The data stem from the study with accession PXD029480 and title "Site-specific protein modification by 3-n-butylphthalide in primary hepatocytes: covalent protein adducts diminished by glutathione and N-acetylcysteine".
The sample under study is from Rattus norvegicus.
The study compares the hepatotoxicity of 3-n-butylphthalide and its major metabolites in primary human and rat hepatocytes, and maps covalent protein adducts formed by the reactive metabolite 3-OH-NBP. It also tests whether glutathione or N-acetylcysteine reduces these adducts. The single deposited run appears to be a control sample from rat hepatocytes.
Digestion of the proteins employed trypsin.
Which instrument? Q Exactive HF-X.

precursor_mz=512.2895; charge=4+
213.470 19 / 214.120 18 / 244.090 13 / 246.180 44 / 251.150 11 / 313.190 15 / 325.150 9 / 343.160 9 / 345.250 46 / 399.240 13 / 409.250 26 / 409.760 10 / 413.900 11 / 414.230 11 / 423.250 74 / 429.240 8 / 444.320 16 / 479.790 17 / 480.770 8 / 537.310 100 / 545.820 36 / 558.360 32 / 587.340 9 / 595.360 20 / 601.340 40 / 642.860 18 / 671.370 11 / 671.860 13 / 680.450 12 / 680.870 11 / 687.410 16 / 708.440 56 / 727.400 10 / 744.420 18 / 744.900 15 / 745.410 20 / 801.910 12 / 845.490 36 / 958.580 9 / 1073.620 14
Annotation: 246.180 [y(2) +VK], 345.250 [y(3) +V], 444.320 [y(4) +V], 558.360 [y(5) +N], 687.410 [y(6) +E], 744.420 [y(7) +G], 399.240 [b(3) +LER], 595.360 [b(5) +PV], 708.440 [b(6) +I], 845.490 [b(7) +H], 423.250 [b(7)^2], 958.580 [b(8) +I], 479.790 [b(8)^2], 1073.620 [b(9) +D], 537.310 [b(9)^2], 601.340 [b(10)^2 +Q], 744.900 [b(13)^2 +TGE], 801.910 [b(14)^2 +N], 727.400 [y(7)-NH3], 414.230 [y(8)-H2O^2], 642.860 [b(11)-H2O^2], 671.370 [b(12)-H2O^2], 671.860 [b(12)-NH3^2], 680.450 [a(6)], 214.120 [internal NV], 251.150 [internal IH], 313.190 [internal NVV], 325.150 [internal ENV-H2O], 343.160 [internal ENV]
Best candidate: LERPVIHIDQTGENVVVK (prob. 99%)
Modifications: none | Formula: C90H152N26O28 | Error: +1.0 ppm | Explained intensity: 81% | Cleavages seen: 13 of 17 | Protein: Amine oxidase [flavin-containing] B (Maob, P19643) | Location: 231-248 | Measured neutral mass: 2045.129 Da